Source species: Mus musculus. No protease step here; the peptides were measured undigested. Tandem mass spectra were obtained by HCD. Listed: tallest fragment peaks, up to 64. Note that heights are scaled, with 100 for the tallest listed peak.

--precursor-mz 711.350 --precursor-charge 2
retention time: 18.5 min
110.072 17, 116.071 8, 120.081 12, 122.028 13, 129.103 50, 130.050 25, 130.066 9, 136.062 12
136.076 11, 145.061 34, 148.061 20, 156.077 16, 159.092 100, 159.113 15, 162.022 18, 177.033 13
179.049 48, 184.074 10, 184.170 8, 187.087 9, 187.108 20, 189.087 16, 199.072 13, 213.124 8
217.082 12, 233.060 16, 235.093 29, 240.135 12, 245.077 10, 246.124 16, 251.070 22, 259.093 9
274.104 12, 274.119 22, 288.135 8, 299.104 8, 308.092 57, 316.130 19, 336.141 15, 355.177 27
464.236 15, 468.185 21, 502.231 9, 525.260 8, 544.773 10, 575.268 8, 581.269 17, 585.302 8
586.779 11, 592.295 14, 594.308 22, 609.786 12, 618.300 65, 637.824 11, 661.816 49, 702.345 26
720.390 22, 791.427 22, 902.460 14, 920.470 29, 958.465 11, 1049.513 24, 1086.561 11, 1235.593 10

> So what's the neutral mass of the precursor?
Evaluating 2 × (m/z − 1.00728) gives 1420.685 Da.

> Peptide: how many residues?
Residues: 12.

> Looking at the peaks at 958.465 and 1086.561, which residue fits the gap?
They sit 128.096 apart, and that matches lysine (K) (residue mass 128.095).

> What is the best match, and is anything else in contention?
1. VSWEEAKQKTSE | 0.99

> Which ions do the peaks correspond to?
y1 148.061 | y2 235.093 | y3 336.141 | y4 464.236 | y5 592.295 | y6 720.390 | y7 791.427 | y8 920.470 | y9 1049.513 | y9 2+ 525.260 | y10 1235.593 | y10 2+ 618.300 | y11 2+ 661.816 | b2 187.108 | b4 502.231 | b8 958.465 | b9 1086.561 | b10 2+ 594.308 | b11 2+ 637.824 | y1-H2O 130.050 | y2-H2O 217.082 | y5-NH3 575.268 | y8-H2O 902.460 | y10-NH3 2+ 609.786 | b3-H2O 355.177 | b10-H2O 2+ 585.302 | a2 159.113 | prec-H2O 2+ 702.345 | int(TS) 189.087 | int(SW-CO) 246.124 | int(EE) 259.093 | int(SW) 274.119 | int(WE-CO) 288.135 | int(WE) 316.130 | imm. W 159.092

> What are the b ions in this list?
b2, b4, b8, b9, b10 and b11.

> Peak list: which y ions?
y1, y2, y3, y4, y5, y6, y7, y8, y9, y10 and y11.

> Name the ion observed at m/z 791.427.
m/z 791.427 is labelled y7, which refers to the last 7 residues (AKQKTSE), charge 1+.

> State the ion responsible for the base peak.
Peak at m/z 159.092, assigned imm. W: the immonium ion of tryptophan.